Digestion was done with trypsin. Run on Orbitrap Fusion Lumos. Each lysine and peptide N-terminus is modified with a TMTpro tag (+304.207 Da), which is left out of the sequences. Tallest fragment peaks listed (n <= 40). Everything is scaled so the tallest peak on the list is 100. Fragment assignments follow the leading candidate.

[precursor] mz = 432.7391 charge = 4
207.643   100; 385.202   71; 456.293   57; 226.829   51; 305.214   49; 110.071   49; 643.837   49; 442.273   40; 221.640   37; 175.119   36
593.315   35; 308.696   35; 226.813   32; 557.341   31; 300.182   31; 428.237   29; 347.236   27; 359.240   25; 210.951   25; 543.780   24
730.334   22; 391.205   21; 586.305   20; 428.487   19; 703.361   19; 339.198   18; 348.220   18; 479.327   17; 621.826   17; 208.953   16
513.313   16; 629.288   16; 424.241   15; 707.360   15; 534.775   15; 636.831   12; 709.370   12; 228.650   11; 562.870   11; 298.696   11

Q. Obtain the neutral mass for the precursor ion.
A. 1726.927 Da = 4 × (m/z − 1.00728).

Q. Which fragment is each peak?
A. 175.12 is y1 +R | 359.24 is y3 +AI | 456.29 is y4 +P | 228.65 is y4++ | 557.34 is y5 +T | 543.78 is y9++ | 593.32 is y10++ +V | 643.84 is y11++ +T | 442.27 is b1 +H | 221.64 is b1++ | 586.31 is b7++ | 391.21 is b7+++ | 636.83 is b8++ +T | 534.78 is y9-H2O++ | 428.24 is precursor-H2O++++ | 428.49 is precursor-NH3++++ | 110.07 is imm(H) | 305.21 is cleaved tag

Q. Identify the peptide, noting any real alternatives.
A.
* HTVEREDTPAIR [confident]

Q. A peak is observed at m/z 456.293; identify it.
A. The identity of the m/z 456.293 peak is y4: the last 4 residues (PAIR), charge 1+.

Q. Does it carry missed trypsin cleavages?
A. 1; cleavage was missed after R5.

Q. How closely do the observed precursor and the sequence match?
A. m/z (calc) = 432.7394; error = -0.8 ppm.